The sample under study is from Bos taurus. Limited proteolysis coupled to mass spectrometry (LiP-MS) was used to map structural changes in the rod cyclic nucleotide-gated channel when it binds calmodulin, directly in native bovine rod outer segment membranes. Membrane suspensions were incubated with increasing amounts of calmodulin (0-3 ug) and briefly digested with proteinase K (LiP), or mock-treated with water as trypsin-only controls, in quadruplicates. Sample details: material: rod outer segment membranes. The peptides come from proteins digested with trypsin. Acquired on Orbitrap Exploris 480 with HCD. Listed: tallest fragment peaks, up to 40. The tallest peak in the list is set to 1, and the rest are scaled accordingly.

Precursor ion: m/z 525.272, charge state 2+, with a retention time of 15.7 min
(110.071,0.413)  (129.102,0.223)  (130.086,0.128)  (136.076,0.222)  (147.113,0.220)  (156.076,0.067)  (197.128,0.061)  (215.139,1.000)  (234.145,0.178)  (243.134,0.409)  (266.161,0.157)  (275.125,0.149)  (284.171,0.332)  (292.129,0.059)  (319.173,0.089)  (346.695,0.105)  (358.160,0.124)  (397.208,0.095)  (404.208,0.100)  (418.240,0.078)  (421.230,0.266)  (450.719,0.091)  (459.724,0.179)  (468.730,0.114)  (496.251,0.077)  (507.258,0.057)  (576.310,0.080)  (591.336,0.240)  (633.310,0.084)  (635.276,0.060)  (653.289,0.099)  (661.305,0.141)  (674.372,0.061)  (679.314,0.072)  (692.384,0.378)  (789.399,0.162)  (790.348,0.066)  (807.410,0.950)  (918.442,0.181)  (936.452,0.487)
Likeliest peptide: LEDTGLHHK
Conf.: almost certain, 99%
Mods: none; Chemical formula: C45H72N14O15; Calculated mass: 1048.5302 Da; Matched intensity: 79%; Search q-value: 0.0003; Source protein: Retinal-specific phospholipid-transporting ATPase ABCA4 (ABCA4, F1MWM0); Protein positions: 1046-1054; Protein's organism: Bos taurus
What each peak is: 110.071: H immonium; 129.102: y1-H2O; 130.086: y1-NH3; 147.113: y1; 215.139: a2; 243.134: b2; 266.161: y2-H2O; 275.125: internal HH; 284.171: y2; 346.695: y6++; 358.160: b3; 404.208: y7++; 421.230: y3; 459.724: y8-H2O++; 468.730: y8++; 591.336: y5; 674.372: y6-H2O; 692.384: y6; 789.399: y7-H2O; 807.410: y7; 918.442: y8-H2O; 936.452: y8